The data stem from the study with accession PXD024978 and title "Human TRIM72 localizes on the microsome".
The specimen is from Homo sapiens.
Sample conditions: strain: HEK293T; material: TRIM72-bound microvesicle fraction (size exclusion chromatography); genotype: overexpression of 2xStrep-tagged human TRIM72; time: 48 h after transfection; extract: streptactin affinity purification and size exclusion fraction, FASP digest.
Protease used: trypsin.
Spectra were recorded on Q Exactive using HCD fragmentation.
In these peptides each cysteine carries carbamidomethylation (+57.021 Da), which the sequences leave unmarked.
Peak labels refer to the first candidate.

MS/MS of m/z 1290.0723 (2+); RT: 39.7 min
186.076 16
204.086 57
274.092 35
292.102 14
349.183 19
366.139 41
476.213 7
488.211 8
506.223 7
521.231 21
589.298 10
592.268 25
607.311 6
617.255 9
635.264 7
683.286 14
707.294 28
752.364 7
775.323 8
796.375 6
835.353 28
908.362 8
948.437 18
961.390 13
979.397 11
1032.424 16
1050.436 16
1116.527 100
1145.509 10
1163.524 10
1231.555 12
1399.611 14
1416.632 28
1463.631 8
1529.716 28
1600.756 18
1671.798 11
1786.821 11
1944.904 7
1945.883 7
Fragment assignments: y3 = 349.183; y5 = 521.231; y6 = 592.268; y7 = 707.294; y8 = 835.353; y9 = 948.437; y11 = 1116.527; y12 = 1231.555; y14 = 1416.632; y15 = 1529.716; y16 = 1600.756; y17 = 1671.798; y18 = 1786.821; y20 = 1944.904; b5 = 506.223; b6 = 635.264; b9 = 908.362; b10 = 979.397; b11 = 1050.436; b12 = 1163.524; b15 = 1463.631; y14-NH3 = 1399.611; b5-H2O = 488.211; b6-H2O = 617.255; b8-H2O = 775.323; b10-H2O = 961.390; b11-H2O = 1032.424; b12-H2O = 1145.509
Candidates:
1) GTEFAESADAALQGDPALQDAGDSSR [confident, 99%]
Molecular formula: C105H163N31O45
Share of listed intensity explained: 69%
Backbone bonds with an ion: 15 of 25
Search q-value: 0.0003
Residues the ladder does not order: G1-A5, S7-A8, Q13-G14, P16-A17, G22-D23, S24-R26